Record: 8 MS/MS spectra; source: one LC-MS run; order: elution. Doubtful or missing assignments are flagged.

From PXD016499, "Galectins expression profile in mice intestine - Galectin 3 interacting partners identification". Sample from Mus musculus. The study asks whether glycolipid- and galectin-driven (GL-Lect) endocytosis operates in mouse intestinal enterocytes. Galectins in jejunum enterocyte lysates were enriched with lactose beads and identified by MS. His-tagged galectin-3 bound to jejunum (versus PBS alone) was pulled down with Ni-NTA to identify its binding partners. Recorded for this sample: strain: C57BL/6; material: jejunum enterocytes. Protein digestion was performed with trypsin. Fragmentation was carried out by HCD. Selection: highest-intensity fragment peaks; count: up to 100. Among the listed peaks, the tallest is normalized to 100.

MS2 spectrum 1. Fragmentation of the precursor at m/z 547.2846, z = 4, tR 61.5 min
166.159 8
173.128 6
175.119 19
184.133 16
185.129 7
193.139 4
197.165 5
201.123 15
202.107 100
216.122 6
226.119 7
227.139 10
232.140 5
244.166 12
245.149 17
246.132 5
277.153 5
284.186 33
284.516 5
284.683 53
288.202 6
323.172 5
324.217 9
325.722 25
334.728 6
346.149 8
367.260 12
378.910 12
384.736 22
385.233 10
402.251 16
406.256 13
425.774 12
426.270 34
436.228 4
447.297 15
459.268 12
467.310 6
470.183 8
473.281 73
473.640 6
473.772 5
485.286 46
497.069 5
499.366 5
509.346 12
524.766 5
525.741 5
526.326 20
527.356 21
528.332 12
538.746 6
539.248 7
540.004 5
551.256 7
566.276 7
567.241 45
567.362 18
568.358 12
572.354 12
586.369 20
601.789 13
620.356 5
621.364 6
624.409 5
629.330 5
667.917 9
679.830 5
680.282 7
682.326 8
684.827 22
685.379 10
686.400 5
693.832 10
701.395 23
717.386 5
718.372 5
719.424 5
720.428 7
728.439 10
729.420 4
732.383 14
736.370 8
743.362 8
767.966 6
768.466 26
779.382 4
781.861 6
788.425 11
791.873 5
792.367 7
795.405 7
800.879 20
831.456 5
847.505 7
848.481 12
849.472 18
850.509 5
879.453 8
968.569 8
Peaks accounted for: 175.119 y1, 288.202 y2, 402.251 y3, 473.281 y4, 586.369 y5, 701.395 y6, 781.861 y14 2+, 527.356 b5, 624.409 b6, 566.276 b10 2+, 601.789 b11 2+, 693.832 b13 2+, 743.362 b14 2+, 800.879 b15 2+, 509.346 b5-H2O, 684.827 b13-H2O 2+, 791.873 b15-H2O 2+, 792.367 b15-NH3 2+, 323.172 PPQ internal
Putative peptide: KILATPPQEDAPSVDIANIR with a calcium ion in place of two protons (+37.947 Da) (unlocalised) - good
Protein: Transketolase (Tkt, P40142)

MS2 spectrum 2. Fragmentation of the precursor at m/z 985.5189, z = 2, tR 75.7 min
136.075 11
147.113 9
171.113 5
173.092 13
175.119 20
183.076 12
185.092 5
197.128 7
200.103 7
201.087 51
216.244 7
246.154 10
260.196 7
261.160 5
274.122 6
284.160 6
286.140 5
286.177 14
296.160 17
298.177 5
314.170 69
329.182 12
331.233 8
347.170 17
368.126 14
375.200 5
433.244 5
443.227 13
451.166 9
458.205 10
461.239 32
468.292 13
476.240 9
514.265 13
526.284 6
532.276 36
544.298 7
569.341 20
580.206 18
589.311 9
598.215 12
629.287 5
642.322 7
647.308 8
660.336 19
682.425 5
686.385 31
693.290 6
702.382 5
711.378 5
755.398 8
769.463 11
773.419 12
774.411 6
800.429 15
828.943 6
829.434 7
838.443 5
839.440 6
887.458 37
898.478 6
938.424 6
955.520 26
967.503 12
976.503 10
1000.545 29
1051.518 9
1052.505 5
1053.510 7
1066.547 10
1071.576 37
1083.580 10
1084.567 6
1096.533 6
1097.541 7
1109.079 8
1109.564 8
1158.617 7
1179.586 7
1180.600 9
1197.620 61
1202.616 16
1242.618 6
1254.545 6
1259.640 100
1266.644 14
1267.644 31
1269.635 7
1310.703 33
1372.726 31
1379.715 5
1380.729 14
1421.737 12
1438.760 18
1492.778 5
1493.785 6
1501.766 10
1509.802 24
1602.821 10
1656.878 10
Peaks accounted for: 147.113 y1, 260.196 y2, 331.233 y3, 468.292 y4, 569.341 y5, 682.425 y6, 769.463 y7, 955.520 y9, 1083.580 y10, 1197.620 y11, 1310.703 y12, 1438.760 y13, 1509.802 y14, 755.398 y14 2+, 1656.878 y15, 828.943 y15 2+, 201.087 b2, 314.170 b3, 461.239 b4, 532.276 b5, 660.336 b6, 773.419 b7, 887.458 b8, 1066.547 y10-NH3, 1180.600 y11-NH3, 1421.737 y13-NH3, 711.378 y13-NH3 2+, 1492.778 y14-NH3, 183.076 b2-H2O, 296.160 b3-H2O, 443.227 b4-H2O, 514.265 b5-H2O, 642.322 b6-H2O, 173.092 a2, 286.177 a3, 433.244 a4, 200.103 AQ internal, 261.160 LF internal, 347.170 FAQ internal, 1493.785 y14-NH3 13C
Putative peptide: (ac)-SALFAQINQGESITHALK - good
Chemical formula: C87H140N24O28
Calculated monoisotopic mass: 1969.0269 Da
Error: -1.8 ppm
Protein: Adenylyl cyclase-associated protein 1 (Cap1, P40124)

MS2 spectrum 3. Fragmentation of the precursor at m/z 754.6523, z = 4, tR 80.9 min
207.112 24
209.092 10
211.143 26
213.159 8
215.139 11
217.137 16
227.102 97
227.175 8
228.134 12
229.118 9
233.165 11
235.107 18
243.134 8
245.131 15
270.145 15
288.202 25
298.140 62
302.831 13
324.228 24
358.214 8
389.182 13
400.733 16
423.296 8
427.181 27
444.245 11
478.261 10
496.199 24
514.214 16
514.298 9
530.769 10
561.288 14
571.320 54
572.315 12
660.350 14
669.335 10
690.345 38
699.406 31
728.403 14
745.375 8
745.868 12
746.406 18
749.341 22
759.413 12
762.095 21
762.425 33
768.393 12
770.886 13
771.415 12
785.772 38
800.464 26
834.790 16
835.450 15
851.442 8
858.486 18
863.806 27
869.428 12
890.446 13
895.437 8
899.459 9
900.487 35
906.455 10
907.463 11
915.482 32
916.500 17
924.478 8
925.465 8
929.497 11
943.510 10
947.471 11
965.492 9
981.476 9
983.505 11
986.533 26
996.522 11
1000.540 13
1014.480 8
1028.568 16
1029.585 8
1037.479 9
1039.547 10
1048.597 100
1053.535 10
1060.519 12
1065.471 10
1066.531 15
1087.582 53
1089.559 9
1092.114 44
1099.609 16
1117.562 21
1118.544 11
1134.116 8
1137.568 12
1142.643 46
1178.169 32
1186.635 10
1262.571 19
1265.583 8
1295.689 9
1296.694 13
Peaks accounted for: 288.202 y2, 514.298 y4, 571.320 y5, 699.406 y6, 800.464 y7, 400.733 y7 2+, 915.482 y8, 1028.568 y9, 1099.609 y10, 943.510 y17 2+, 1048.597 y19 2+, 1092.114 y20 2+, 728.403 y20 3+, 1142.643 y21 2+, 762.095 y21 3+, 1178.169 y22 2+, 785.772 y22 3+, 834.790 y23 3+, 863.806 y24 3+, 227.102 b2, 298.140 b3, 427.181 b4, 514.214 b5, 1134.116 y21-NH3 2+, 209.092 b2-H2O, 496.199 b5-H2O, 270.145 a3, 207.112 SF-CO internal, 211.143 PL internal, 215.139 EI-CO internal, 229.118 LD internal, 235.107 SF internal, 243.134 EI internal, 762.425 y21 3+ 13C
Putative peptide: (+26)-EAAESFATSPLSYRPVAIALDTKGPEIR - good
Calculated monoisotopic mass: 3014.5713 Da
Error: +2.9 ppm
Protein: Pyruvate kinase PKLR (Pklr, P53657)

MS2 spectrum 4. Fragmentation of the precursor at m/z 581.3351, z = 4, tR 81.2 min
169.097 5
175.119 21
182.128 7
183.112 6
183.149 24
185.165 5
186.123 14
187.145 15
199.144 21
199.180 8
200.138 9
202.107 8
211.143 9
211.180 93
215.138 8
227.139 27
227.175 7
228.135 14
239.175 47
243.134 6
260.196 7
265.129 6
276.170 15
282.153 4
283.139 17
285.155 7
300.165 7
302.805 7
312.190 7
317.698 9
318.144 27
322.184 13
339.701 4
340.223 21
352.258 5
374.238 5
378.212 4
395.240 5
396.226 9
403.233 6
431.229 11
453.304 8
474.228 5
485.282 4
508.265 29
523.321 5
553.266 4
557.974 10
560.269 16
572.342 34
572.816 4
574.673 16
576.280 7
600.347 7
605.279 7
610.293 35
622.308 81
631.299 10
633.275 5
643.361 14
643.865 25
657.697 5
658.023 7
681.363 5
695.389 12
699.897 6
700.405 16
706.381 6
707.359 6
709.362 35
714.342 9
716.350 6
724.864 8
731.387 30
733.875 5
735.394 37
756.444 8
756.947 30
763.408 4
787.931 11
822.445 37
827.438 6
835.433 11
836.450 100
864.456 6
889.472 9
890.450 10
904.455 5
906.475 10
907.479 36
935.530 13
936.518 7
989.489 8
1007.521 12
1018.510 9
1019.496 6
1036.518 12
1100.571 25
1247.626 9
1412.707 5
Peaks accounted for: 260.196 y2, 374.238 y3, 572.342 y5, 1100.571 y9, 1247.626 y10, 731.387 y12 2+, 787.931 y13 2+, 836.450 y14 2+, 557.974 y14 3+, 657.697 y17 3+, 695.389 y18 3+, 239.175 b2, 352.258 b3, 523.321 b5, 827.438 y14-H2O 2+, 317.698 b6-NH3 2+, 211.180 a2, 285.155 ING internal, 300.165 NGK internal, 312.190 PIT internal, 700.405 PITIFQ internal
Putative peptide: (+26)-LVINGKPITIFQERDPTNIK - good
Calculated monoisotopic mass: 2321.3107 Da
Error: +0.2 ppm

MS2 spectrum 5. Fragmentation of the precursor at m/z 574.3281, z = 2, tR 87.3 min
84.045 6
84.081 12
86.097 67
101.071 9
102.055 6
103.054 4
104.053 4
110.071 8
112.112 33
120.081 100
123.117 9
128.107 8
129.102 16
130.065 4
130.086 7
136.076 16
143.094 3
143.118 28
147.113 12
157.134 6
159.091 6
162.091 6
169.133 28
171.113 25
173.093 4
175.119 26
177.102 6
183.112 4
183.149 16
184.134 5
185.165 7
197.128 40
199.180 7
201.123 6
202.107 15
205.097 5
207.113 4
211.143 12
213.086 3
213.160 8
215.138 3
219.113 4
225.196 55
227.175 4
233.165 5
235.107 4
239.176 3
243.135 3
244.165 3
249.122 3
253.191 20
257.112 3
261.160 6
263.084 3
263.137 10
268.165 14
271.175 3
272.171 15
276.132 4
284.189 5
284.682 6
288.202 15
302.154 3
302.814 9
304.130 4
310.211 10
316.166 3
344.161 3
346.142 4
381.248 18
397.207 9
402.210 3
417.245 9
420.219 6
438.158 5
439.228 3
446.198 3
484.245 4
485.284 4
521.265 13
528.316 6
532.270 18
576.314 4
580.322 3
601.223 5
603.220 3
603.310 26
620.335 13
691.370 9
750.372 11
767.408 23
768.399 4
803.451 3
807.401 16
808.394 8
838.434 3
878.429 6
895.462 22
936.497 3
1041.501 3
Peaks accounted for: 175.119 y1, 420.219 y4, 521.265 y5, 620.335 y6, 767.408 y7, 895.462 y8, 253.191 b2, 381.248 b3, 528.316 b4, 402.210 y4-H2O, 603.310 y6-NH3, 750.372 y7-NH3, 878.429 y8-NH3, 439.228 y8-H2O 2+, 112.112 a1, 225.196 a2, 183.112 VT-H2O internal, 201.123 VT internal, 276.132 QF internal, 84.045 imm. Q-NH3, 86.097 imm. L/I, 101.071 imm. Q, 120.081 imm. F
Putative peptide: (+26)-LLQFVTGTSR - good
Calculated monoisotopic mass: 1146.6397 Da
Error: +1.7 ppm

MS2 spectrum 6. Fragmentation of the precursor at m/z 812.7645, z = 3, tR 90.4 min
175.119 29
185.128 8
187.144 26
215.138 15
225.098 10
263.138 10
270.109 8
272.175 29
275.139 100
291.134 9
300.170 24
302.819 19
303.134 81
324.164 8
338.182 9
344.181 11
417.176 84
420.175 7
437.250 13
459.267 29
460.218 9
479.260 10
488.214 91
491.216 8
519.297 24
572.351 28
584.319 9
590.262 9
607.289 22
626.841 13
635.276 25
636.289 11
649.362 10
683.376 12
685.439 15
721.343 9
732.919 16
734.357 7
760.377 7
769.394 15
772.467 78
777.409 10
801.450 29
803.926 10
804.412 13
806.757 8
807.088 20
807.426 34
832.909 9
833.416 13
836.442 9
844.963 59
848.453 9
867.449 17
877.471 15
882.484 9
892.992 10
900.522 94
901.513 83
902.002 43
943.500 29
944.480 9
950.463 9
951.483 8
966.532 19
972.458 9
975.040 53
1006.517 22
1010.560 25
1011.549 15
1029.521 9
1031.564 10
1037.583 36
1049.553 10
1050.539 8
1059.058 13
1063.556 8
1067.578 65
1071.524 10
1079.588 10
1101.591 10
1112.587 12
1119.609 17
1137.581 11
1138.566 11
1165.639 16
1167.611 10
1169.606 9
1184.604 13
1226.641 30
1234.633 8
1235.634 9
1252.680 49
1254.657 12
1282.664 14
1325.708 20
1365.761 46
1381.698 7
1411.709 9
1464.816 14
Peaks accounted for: 175.119 y1, 459.267 y4, 572.351 y5, 685.439 y6, 772.467 y7, 900.522 y8, 1037.583 y9, 519.297 y9 2+, 1165.639 y10, 1252.680 y11, 626.841 y11 2+, 1365.761 y12, 683.376 y12 2+, 1464.816 y13, 732.919 y13 2+, 801.450 y14 2+, 844.963 y15 2+, 901.513 y16 2+, 975.040 y17 2+, 1010.560 y18 2+, 1067.578 y19 2+, 303.134 b2, 417.176 b3, 488.214 b4, 635.276 b5, 972.458 b8, 1071.524 b9, 1184.604 b10, 832.909 b14 2+, 1235.634 y11-NH3, 836.442 y15-NH3 2+, 892.992 y16-NH3 2+, 966.532 y17-NH3 2+, 1059.058 y19-NH3 2+, 1381.698 b12-H2O, 760.377 b13-NH3 2+, 275.139 a2, 460.218 a4, 607.289 a5, 806.757 p-H2O 3+, 807.088 p-NH3 3+, 225.098 SH internal, 324.164 SHV internal, 338.182 LSH internal, 437.250 LSHV internal, 807.426 p-NH3 3+ 13C, 833.416 b14 2+ 13C
Putative peptide: (+26)-FENAFLSHVISQHQSLLGNIR - fair

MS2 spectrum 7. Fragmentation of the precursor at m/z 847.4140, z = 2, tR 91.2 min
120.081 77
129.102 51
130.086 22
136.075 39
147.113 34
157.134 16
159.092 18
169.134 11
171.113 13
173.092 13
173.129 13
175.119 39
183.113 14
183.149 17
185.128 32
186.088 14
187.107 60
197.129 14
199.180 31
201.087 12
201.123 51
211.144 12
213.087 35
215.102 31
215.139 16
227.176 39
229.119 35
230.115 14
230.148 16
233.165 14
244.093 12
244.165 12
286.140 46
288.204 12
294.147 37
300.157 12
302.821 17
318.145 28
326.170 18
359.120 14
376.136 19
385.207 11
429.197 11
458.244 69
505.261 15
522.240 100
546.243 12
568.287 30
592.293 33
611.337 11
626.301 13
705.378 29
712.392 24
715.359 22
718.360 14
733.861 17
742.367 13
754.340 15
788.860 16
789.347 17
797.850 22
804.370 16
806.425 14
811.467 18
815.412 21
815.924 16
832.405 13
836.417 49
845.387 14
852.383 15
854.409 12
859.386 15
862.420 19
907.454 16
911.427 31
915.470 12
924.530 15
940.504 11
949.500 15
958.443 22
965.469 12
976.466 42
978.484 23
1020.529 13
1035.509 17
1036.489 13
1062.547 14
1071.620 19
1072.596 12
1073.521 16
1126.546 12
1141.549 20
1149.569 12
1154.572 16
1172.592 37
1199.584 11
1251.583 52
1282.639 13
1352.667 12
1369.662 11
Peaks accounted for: 147.113 y1, 294.147 y2, 522.240 y4, 718.360 y6, 832.405 y7, 1126.546 y9, 318.145 b3, 568.287 b5, 715.359 b6, 862.420 b7, 976.466 b8, 1073.521 b9, 1172.592 b10, 129.102 y1-H2O, 130.086 y1-NH3, 230.148 y2-CH4SO, 458.244 y4-CH4SO, 915.470 y8-CH4SO, 1062.547 y9-CH4SO, 1154.572 b10-H2O, 815.412 p-CH4SO 2+, 376.136 PMM(ox) internal, 546.243 HFFN internal, 120.081 imm. F
Putative peptide: (ac)-FAGLHFFNPVPMM(ox)K - fair

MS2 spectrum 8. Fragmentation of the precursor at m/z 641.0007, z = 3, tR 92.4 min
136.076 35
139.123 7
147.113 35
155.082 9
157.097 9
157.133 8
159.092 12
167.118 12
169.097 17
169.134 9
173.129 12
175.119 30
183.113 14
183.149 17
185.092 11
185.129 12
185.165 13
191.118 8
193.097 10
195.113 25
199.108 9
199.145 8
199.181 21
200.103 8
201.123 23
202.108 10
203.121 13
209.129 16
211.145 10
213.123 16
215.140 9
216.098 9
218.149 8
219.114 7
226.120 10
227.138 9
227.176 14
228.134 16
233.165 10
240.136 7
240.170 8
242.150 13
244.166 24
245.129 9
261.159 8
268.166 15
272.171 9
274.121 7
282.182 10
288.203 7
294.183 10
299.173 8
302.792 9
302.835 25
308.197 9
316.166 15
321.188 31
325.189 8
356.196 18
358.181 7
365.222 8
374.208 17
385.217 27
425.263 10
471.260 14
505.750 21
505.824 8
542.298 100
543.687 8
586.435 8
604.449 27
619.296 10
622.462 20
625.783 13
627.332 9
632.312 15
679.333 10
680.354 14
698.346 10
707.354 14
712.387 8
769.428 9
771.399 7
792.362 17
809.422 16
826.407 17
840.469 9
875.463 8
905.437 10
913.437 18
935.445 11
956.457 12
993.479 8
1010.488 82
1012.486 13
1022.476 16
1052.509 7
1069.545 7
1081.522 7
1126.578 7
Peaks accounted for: 147.113 y1, 244.166 y2, 679.333 y6, 826.407 y7, 913.437 y8, 1010.488 y9, 505.750 y9 2+, 1081.522 y10, 227.138 b2, 374.208 b3, 471.260 b4, 542.298 b5, 769.428 b7, 840.469 b8, 993.479 y9-NH3, 632.312 y12-NH3 2+, 209.129 b2-H2O, 356.196 b3-H2O, 199.145 a2, 240.136 AAP internal, 268.166 PAV internal, 299.173 AVQ internal, 316.166 FPA internal
Putative peptide: (+26)-ISFPAVQAAPSFSNSFPK - good
Calculated monoisotopic mass: 1919.9781 Da
Error: +1.1 ppm
Protein: Tryptophan--tRNA ligase, cytoplasmic (Wars1, P32921)